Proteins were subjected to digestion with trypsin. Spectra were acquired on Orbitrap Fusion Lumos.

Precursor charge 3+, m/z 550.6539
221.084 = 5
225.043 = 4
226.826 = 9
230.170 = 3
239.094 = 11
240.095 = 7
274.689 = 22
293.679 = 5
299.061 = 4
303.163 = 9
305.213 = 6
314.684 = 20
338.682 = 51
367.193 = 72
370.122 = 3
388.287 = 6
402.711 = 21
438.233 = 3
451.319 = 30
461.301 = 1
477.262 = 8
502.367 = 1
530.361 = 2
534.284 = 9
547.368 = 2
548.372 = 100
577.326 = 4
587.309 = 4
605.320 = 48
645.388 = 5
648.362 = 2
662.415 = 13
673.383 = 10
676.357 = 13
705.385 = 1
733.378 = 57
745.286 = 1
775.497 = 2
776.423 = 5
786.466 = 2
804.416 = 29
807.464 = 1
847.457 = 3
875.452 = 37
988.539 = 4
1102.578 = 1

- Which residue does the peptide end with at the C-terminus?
  K, lysine.

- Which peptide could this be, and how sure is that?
  (tmtpro)-GDGAAGAALNPK(tmtpro) (confidence 0.99)

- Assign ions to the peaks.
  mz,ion
548.372,y2
733.378,b6
605.320,b4
875.452,b8
451.319,y1
804.416,b7
274.689,y2^2+
676.357,b5
662.415,y3
534.284,b3
477.262,b2
305.213,intact tag
776.423,a7
645.388,y3-NH3
587.309,b4-H2O
577.326,a4
988.539,b9
847.457,a8
775.497,y4
648.362,a5
530.361,y2-H2O
1102.578,b10
705.385,a6

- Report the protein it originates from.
  Cytochrome c domain-containing protein (Bd0284, Q6MR17), residues 95 to 106.